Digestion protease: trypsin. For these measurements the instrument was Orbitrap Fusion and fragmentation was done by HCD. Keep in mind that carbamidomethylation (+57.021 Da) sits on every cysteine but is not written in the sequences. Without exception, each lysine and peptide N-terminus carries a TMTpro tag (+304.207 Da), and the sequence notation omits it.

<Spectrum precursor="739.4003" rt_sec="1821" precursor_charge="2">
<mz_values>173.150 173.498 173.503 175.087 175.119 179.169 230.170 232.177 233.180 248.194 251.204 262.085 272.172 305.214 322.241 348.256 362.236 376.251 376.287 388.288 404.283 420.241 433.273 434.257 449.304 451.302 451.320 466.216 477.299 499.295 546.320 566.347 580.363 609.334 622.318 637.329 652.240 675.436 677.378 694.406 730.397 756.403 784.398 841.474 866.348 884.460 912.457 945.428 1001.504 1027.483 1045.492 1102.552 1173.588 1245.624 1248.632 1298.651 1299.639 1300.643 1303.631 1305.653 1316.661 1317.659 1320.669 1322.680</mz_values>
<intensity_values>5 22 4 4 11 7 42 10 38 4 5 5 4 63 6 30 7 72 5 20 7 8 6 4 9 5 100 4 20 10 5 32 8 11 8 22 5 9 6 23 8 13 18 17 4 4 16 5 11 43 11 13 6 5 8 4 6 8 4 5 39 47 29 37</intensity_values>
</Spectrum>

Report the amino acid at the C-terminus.
K, that is, lysine.

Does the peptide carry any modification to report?
No, none to report.

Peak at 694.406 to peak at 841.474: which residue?
That is a gap of 147.068, so it matches phenylalanine (F) (residue mass 147.068).

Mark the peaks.
451.320  y1
566.347  y2
694.406  y3
841.474  y4
1001.504  y5
1102.552  y6
376.251  b1
477.299  b2
637.329  b3
784.398  b4
912.457  b5
1027.483  b6
677.378  y3-NH3
348.256  a1
449.304  a2
609.334  a3
756.403  a4
884.460  a5
730.397  prec-H2O++
262.085  internal TC
305.214  intact tag

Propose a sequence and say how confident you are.
ATCFQDK
Estimated confidence: confident, 99%

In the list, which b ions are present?
b1, b2, b3, b4, b5 and b6.

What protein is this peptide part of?
Afamin, isoform CRA_c (Afm, A6KKF6), residues 199 to 205.

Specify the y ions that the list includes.
y1, y2, y3, y4, y5 and y6.